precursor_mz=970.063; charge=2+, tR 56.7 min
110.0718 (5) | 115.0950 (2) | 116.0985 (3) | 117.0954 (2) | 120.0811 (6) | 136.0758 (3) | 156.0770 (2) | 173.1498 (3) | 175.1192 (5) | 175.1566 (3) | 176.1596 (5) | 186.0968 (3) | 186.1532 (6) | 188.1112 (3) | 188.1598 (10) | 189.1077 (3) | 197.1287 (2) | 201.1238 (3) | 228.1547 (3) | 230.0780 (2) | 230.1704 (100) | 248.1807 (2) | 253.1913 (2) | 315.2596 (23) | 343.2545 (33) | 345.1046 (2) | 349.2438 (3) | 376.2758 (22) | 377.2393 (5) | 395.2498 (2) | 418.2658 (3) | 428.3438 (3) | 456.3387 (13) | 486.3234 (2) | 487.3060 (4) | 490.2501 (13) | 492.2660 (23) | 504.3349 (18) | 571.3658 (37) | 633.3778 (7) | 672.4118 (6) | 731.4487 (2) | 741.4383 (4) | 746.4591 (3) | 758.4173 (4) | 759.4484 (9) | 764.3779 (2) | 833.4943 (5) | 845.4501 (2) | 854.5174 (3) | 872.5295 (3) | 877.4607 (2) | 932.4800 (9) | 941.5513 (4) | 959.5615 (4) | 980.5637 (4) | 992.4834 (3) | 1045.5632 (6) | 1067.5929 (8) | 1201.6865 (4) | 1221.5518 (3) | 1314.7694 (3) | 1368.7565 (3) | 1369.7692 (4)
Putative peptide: [+229.1629]-LLDTSISFSLEQK[+229.1629] (very high)
PTMs: a TMT 6/10/11-plex tag on the N-terminus and a TMT 6/10/11-plex tag on K13 | Formula: C82[13C]8H149N17[15N]2O27 | Share of listed intensity explained: 67% | Bonds covered: 12 of 12 | Protein match: ER membrane protein complex subunit 1 (Emc1, Q8C7X2) | Position in protein: 387-399 | Organism: Mus musculus | Observed mass: 1938.111 Da
Identified fragments: 376.2758 y1, 504.3349 y2, 633.3778 y3, 746.4591 y4, 833.4943 y5, 980.5637 y6, 1067.5929 y7, 1368.7565 y10, 343.2545 b1, 456.3387 b2, 571.3658 b3, 672.4118 b4, 759.4484 b5, 872.5295 b6, 959.5615 b7, 486.3234 y2-H2O, 487.3060 y2-NH3, 741.4383 b5-H2O, 854.5174 b6-H2O, 941.5513 b7-H2O, 315.2596 a1, 428.3438 a2, 731.4487 a5, 201.1238 int(SI), 120.0811 F immonium, 230.1704 intact tag, 1369.7692 y10 iso1

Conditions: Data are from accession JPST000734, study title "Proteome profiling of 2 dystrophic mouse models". Sampled organism(s): Mus musculus. Experimental condition: strain: C57BL/6 background; material: tibialis anterior muscle; health: mixed: healthy and Duchenne muscular dystrophy models; time: 80 weeks of age; multiplexed genotypes: wild type, mdx, mdx52 (3 mice each); fraction: IEF fraction 34. Proteins were proteolysed with trypsin. Fragmentation by HCD; spectra measured on Q Exactive.